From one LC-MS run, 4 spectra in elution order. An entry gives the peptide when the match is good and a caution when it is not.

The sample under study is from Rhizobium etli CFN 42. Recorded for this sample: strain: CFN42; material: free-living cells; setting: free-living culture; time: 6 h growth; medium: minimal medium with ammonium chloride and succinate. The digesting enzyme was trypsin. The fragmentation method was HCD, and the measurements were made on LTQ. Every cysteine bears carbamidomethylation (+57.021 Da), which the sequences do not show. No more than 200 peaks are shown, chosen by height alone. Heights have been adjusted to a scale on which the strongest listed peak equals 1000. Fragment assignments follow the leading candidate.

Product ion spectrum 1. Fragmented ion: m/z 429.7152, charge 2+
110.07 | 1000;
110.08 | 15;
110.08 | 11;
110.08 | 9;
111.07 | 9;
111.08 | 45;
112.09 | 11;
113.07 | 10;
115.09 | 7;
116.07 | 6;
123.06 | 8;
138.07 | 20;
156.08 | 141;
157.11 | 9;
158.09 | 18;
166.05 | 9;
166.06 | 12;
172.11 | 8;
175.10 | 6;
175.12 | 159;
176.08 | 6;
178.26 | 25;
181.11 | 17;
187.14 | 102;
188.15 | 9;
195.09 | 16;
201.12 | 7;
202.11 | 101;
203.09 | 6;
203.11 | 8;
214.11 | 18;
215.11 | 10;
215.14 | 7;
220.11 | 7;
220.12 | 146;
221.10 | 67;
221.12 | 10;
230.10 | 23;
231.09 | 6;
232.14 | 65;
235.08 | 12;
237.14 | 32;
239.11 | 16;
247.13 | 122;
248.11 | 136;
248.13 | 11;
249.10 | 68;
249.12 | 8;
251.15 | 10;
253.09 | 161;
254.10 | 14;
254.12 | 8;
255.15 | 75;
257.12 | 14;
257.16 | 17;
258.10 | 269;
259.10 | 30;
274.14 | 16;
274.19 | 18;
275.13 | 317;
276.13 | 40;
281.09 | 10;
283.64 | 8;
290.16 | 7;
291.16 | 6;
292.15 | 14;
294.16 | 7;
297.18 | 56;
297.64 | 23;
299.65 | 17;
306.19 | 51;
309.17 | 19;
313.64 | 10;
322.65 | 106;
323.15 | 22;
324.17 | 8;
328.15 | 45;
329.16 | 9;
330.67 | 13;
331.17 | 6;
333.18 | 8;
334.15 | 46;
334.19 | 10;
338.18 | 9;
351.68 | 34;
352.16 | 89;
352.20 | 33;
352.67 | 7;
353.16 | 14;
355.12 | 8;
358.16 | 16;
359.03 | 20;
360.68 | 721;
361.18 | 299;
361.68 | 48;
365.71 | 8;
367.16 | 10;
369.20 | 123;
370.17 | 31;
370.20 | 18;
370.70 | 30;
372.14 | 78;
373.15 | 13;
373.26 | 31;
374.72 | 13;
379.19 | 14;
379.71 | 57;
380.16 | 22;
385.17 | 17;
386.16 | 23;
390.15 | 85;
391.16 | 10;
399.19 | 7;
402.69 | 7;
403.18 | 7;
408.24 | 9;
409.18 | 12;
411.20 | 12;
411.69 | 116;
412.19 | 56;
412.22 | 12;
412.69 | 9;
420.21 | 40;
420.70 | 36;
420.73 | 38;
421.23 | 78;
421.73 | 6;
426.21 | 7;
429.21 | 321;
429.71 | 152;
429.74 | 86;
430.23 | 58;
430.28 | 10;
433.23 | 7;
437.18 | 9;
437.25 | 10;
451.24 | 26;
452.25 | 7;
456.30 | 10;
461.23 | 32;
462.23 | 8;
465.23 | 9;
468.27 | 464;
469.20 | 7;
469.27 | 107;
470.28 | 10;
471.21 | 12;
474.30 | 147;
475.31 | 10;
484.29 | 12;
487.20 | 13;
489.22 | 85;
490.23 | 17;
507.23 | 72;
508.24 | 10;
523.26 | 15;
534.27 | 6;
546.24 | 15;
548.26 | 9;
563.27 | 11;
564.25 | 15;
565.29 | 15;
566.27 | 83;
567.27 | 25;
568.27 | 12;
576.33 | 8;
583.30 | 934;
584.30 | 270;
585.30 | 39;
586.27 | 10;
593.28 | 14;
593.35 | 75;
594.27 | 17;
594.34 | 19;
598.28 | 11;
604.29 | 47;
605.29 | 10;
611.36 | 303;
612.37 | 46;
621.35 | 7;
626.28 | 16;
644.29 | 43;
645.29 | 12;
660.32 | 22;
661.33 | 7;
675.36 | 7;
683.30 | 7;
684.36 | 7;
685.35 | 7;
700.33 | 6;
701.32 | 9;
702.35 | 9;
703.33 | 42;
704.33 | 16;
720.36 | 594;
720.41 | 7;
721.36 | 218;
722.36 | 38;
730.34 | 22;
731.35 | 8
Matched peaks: 110.07 is imm(H) | 138.07 is y1-H2O | 156.08 is y1 | 187.14 is a2 | 188.15 is a2 isotope | 215.14 is b2 | 237.14 is y2-H2O | 254.12 is y4^2 | 255.15 is y2 | 313.64 is y5-H2O^2 | 322.65 is y5^2 | 323.15 is y5^2 isotope | 334.19 is b3-H2O | 352.16 is y3-H2O | 352.20 is b3 | 353.16 is y3-H2O isotope | 370.17 is y3 | 379.19 is y6^2 | 390.15 is internal-HHD | 391.16 is internal-HHD isotope | 489.22 is y4-H2O | 490.23 is y4-H2O isotope | 507.23 is y4 | 508.24 is y4 isotope | 586.27 is b5-H2O | 604.29 is b5 | 605.29 is b5 isotope | 626.28 is y5-H2O | 644.29 is y5 | 645.29 is y5 isotope | 685.35 is b6-H2O
First choice: TLHHDVH (90%)
Calculated mass: 857.4144 Da
Bond coverage: 6 of 6

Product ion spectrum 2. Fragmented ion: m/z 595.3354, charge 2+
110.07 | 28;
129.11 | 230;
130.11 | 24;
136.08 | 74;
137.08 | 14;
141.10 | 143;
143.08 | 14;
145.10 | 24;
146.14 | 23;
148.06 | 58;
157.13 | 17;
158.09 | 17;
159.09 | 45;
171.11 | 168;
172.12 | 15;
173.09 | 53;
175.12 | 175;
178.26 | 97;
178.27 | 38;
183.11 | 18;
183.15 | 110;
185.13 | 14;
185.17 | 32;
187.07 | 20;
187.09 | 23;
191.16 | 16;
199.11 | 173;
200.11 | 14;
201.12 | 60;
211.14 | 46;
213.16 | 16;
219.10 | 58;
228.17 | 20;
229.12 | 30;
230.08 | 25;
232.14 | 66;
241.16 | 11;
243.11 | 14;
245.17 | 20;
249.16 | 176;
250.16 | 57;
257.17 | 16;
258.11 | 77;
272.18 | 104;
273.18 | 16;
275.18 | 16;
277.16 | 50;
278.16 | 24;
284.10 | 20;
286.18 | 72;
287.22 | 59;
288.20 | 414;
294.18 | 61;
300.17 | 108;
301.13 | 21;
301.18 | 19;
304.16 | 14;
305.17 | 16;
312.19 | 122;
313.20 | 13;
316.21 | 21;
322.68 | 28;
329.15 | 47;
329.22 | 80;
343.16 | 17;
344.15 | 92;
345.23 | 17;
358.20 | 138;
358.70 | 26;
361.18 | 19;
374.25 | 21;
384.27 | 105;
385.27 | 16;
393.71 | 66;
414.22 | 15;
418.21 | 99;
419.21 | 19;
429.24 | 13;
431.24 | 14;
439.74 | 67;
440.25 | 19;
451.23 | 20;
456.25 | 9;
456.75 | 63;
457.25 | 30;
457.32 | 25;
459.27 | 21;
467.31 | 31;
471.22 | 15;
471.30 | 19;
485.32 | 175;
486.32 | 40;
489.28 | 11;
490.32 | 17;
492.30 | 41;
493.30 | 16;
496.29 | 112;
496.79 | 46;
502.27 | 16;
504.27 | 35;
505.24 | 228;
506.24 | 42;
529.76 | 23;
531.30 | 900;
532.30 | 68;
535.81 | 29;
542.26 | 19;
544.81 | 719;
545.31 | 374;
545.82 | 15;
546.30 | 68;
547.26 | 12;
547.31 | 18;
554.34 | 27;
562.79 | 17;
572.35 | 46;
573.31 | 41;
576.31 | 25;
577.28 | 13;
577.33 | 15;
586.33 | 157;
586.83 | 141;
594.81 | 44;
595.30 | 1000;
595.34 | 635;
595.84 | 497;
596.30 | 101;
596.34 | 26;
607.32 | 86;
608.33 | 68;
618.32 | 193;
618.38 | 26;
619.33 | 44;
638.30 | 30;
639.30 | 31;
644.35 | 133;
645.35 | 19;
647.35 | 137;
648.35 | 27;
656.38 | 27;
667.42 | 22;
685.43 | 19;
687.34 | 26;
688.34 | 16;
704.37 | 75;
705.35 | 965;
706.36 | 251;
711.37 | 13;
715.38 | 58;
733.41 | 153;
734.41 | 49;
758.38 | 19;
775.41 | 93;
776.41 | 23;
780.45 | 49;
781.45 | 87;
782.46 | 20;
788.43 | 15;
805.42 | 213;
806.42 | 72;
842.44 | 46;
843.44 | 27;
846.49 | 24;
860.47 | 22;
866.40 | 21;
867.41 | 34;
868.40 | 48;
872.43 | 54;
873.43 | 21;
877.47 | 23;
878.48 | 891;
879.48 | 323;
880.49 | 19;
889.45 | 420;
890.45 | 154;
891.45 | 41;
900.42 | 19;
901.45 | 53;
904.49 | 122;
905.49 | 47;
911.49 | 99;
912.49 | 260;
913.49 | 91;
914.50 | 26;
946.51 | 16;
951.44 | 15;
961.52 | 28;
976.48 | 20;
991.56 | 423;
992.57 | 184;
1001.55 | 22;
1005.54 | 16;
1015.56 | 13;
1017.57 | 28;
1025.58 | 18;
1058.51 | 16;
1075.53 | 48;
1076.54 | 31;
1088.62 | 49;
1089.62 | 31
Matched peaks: none made
First choice: no reliable match

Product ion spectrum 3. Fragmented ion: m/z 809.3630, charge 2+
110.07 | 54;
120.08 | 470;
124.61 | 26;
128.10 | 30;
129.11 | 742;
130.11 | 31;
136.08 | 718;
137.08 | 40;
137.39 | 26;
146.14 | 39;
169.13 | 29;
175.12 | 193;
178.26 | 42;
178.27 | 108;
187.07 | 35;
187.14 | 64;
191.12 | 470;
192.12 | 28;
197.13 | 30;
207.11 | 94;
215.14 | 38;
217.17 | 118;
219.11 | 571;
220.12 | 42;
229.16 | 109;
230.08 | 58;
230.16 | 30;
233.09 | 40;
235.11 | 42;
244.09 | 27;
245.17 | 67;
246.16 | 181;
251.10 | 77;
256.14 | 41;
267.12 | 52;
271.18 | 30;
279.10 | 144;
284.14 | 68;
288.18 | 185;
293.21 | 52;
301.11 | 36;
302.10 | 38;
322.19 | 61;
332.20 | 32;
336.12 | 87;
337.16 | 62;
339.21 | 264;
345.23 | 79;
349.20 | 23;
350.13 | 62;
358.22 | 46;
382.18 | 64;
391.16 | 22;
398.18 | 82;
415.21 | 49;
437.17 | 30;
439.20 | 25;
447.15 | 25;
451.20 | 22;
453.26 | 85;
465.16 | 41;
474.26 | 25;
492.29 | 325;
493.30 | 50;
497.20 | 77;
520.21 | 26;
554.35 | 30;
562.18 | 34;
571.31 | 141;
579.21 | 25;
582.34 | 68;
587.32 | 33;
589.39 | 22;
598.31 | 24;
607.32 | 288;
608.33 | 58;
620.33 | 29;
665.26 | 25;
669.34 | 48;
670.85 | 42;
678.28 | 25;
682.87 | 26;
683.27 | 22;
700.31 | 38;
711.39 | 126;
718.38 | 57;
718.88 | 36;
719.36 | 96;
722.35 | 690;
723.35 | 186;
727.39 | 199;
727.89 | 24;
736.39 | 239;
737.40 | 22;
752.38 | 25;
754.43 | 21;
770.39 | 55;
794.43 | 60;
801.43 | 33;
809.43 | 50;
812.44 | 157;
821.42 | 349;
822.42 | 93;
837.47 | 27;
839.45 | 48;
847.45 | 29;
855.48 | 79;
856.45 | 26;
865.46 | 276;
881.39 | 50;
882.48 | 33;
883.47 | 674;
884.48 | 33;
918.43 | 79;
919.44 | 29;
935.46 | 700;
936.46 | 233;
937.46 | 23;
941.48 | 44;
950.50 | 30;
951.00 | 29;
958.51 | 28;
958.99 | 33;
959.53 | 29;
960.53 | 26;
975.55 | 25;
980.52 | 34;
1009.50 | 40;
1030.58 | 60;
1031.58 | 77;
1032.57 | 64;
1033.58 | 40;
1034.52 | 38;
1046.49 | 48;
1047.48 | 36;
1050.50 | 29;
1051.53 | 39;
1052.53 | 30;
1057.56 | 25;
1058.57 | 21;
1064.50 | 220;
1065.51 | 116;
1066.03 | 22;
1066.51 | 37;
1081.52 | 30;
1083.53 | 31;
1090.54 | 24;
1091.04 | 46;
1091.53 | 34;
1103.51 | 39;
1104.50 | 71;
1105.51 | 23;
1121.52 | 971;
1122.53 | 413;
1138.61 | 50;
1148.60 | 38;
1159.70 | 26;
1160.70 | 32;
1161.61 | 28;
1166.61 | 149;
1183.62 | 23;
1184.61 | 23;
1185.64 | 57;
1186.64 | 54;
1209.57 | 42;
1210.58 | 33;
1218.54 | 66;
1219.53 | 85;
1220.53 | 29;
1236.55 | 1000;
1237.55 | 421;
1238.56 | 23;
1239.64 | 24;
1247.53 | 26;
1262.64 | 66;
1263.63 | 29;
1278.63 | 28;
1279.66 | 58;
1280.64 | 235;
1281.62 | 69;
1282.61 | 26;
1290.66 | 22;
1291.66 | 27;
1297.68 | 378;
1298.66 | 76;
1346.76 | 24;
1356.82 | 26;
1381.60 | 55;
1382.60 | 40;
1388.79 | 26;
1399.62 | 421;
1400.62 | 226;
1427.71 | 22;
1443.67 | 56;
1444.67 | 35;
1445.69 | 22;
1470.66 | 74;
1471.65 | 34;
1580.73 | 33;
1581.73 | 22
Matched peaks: 120.08 is imm(F) | 136.08 is imm(Y) | 137.08 is imm(Y) isotope | 175.12 is y1 | 187.07 is internal-GE | 191.12 is a2 | 192.12 is a2 isotope | 207.11 is internal-AY-CO | 219.11 is b2 | 220.12 is b2 isotope | 235.11 is internal-AY | 244.09 is internal-EN | 246.16 is y2 | 251.10 is internal-YD-CO | 279.10 is internal-YD | 301.11 is internal-GEN | 302.10 is internal-DGE | 336.12 is internal-YDG | 345.23 is y3 | 350.13 is internal-AYD | 382.18 is b3 | 465.16 is internal-YDGE | 492.29 is y4 | 493.30 is y4 isotope | 497.20 is b4 | 607.32 is y5 | 608.33 is y5 isotope | 665.26 is b6-H2O | 683.27 is b6 | 700.31 is y12^2 | 722.35 is y6 | 723.35 is y6 isotope | 821.42 is y7 | 822.42 is y7 isotope | 918.43 is y8-NH3 | 919.44 is y8-NH3 isotope | 935.46 is y8 | 936.46 is y8 isotope | 937.46 is y8 2nd isotope | 1046.49 is y9-H2O | 1047.48 is y9-NH3 | 1064.50 is y9 | 1065.51 is y9 isotope | 1066.51 is y9 2nd isotope | 1103.51 is y10-H2O | 1104.50 is y10-NH3 | 1105.51 is y10-NH3 isotope | 1121.52 is y10 | 1122.53 is y10 isotope | 1218.54 is y11-H2O | 1219.53 is y11-NH3 | 1220.53 is y11-NH3 isotope | 1236.55 is y11 | 1237.55 is y11 isotope | 1238.56 is y11 2nd isotope | 1381.60 is y12-H2O | 1382.60 is y12-H2O isotope | 1399.62 is y12 | 1400.62 is y12 isotope | 1470.66 is y13 | 1471.65 is y13 isotope
First choice: FAYDGENVDDFVAR (99%)
Calculated mass: 1616.7107 Da
Bond coverage: 13 of 13

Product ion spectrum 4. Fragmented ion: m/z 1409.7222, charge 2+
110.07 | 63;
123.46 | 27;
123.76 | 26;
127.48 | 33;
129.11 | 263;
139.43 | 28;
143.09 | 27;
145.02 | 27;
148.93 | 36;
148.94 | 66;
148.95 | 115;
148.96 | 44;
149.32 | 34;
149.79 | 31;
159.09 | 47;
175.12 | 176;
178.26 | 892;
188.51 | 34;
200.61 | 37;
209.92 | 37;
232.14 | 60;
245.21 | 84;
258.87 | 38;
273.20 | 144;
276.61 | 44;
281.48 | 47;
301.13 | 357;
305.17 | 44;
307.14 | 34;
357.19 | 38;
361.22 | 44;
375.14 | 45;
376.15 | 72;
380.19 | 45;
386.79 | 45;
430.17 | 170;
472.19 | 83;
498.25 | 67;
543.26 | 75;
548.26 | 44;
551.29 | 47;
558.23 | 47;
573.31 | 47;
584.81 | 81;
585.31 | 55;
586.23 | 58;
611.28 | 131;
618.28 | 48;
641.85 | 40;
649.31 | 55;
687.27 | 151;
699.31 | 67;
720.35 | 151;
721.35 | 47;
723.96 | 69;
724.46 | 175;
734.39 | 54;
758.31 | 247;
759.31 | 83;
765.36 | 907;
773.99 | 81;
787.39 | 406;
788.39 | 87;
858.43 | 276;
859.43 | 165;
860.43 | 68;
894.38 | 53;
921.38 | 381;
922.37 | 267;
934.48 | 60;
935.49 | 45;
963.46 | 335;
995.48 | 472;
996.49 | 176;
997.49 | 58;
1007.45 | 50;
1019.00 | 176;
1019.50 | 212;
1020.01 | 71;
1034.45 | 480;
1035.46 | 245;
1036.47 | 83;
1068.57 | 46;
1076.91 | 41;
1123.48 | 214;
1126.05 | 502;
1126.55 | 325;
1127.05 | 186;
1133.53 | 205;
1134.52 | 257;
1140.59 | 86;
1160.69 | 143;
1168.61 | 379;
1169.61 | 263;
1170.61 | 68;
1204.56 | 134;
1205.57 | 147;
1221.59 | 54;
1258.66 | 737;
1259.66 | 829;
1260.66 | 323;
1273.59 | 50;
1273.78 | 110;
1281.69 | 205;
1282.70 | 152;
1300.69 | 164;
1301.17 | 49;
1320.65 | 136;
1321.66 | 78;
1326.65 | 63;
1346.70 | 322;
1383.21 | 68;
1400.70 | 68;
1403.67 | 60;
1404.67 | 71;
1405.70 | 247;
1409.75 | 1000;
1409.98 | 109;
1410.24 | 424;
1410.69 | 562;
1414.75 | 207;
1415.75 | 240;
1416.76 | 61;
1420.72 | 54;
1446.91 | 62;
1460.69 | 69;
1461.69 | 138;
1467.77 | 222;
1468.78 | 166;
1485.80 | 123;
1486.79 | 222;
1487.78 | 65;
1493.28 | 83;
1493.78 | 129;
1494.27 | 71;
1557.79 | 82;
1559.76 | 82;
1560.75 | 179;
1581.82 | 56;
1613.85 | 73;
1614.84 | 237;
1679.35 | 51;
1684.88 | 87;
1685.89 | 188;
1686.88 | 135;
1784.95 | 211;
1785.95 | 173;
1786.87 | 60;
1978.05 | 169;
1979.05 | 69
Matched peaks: 110.07 is imm(H) | 175.12 is y1 | 232.14 is y2 | 301.13 is b2 | 430.17 is b3 | 548.26 is y5 | 558.23 is b4 | 649.31 is y6 | 687.27 is b5 | 720.35 is y7 | 721.35 is y7 isotope | 734.39 is y16-H2O^2 | 758.31 is b6 | 759.31 is b6 isotope | 921.38 is b7 | 922.37 is b7 isotope | 934.48 is y9 | 935.49 is y9 isotope | 1034.45 is b8 | 1035.46 is b8 isotope | 1036.47 is b8 2nd isotope | 1133.53 is b9 | 1134.52 is b9 isotope | 1204.56 is b10 | 1205.57 is b10 isotope | 1258.66 is y13 | 1259.66 is y13 isotope | 1260.66 is y13 2nd isotope | 1400.70 is prec-NH3^2 | 1403.67 is b12 | 1404.67 is b12 isotope | 1414.75 is y15 | 1415.75 is y15 isotope | 1416.76 is y15 2nd isotope | 1460.69 is b13 | 1461.69 is b13 isotope | 1467.77 is y16-H2O | 1468.78 is y16-H2O isotope | 1559.76 is b14 | 1613.85 is y17 | 1614.84 is y17 isotope | 1684.88 is y18 | 1685.89 is y18 isotope | 1686.88 is y18 2nd isotope
First choice: YHEQEAYIVAQAGVPGAVTIATNMAGR via the M+1 peak (85%); alternatively something else (15%)
Calculated mass: 2816.3916 Da
Bond coverage: 18 of 26